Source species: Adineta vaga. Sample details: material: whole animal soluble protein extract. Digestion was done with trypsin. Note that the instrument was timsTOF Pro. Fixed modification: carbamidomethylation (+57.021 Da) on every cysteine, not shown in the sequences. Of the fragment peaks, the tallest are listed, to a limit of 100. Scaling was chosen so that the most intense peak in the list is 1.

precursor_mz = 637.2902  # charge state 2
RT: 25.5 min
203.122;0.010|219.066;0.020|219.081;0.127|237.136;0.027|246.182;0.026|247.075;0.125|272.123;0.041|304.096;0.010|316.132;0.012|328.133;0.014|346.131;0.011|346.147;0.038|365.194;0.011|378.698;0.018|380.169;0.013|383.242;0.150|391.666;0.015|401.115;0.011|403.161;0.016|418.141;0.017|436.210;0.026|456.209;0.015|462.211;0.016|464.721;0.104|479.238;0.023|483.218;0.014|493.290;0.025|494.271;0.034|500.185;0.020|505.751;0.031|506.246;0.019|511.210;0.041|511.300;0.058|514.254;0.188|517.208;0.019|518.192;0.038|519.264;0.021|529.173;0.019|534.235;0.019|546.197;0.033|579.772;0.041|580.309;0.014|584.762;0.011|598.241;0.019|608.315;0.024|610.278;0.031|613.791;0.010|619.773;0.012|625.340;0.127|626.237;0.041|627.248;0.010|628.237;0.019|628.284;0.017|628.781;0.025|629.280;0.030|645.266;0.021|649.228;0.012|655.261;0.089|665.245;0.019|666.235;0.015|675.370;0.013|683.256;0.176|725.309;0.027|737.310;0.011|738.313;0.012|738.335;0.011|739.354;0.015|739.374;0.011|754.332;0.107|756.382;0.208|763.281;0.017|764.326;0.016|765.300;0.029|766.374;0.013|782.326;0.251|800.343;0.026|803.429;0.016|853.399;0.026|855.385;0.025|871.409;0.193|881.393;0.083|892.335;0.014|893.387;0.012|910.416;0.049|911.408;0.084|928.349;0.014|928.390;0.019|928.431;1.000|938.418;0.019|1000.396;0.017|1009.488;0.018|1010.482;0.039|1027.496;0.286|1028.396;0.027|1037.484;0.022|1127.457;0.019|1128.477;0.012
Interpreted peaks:
  246.182 y2 +VK
  383.242 y3 +H
  511.300 y4 +Q
  625.340 y5 +N
  756.382 y6 +M
  378.698 y6 2+
  871.409 y7 +D
  436.210 y7 2+
  928.431 y8 +G
  464.721 y8 2+
  1027.496 y9 +V
  514.254 y9 2+
  579.772 y10 2+ +M
  247.075 b2 +DM
  346.147 b3 +V
  403.161 b4 +G
  518.192 b5 +D
  649.228 b6 +M
  763.281 b7 +N
  1028.396 b9 +QH
  1127.457 b10 +V
  493.290 y4-H2O
  494.271 y4-NH3
  608.315 y5-NH3
  739.354 y6-NH3
  853.399 y7-H2O
  910.416 y8-H2O
  911.408 y8-NH3
  456.209 y8-NH3 2+
  1009.488 y9-H2O
  1010.482 y9-NH3
  328.133 b3-H2O
  500.185 b5-H2O
  219.081 a2
  1000.396 a9
  628.284 precursor-H2O 2+
  628.781 precursor-NH3 2+
  237.136 internal HV
  272.123 internal VGD
  304.096 internal GDM
  365.194 internal QHV
  380.169 internal NQH
  418.141 internal GDMN
  479.238 internal NQHV
  511.210 internal MNQH
  629.280 precursor-NH3 2+ iso1
Proposed peptide: DMVGDMNQHVK
Estimated probability: 99%
Lower-ranked matches: none found
PTMs: none
Monoisotopic mass: 1272.5591 Da
Explained intensity: 70%
Measured neutral mass: 1272.566 Da